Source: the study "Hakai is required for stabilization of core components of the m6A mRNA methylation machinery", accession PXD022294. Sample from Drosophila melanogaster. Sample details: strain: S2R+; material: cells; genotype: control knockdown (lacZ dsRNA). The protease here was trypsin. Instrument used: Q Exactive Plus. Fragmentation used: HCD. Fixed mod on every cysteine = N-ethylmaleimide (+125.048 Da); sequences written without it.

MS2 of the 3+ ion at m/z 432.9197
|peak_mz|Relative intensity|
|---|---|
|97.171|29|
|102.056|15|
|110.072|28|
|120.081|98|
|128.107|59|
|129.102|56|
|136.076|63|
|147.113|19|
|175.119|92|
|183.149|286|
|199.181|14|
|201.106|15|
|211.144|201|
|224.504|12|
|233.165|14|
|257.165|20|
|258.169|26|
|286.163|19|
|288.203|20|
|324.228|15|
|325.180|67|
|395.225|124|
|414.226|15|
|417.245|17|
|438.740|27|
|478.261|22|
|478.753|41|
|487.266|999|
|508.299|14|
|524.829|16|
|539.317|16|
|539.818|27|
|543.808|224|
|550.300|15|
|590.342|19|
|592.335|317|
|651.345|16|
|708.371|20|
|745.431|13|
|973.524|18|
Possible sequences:
1) LPLPMSEVVRR	very high
Modifications: none | Calculated mass: 1295.7384 Da | Explained intensity: 79% | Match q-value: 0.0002 | Protein match: E1 ubiquitin-activating enzyme (Uba1, Q8T0L3) | Species: Drosophila melanogaster | Precursor neutral mass: 1295.737 Da | Order not shown by the fragments: S6-R10
Assigned peaks:
102.056,imm E
175.119,y1
183.149,a2
211.144,b2
324.228,b3
325.180,y8+++
395.225,y10+++
438.740,y7++
478.261,y8-H2O++
478.753,y8-NH3++
487.266,y8++
543.808,y9++
592.335,y10++
745.431,y6
973.524,y8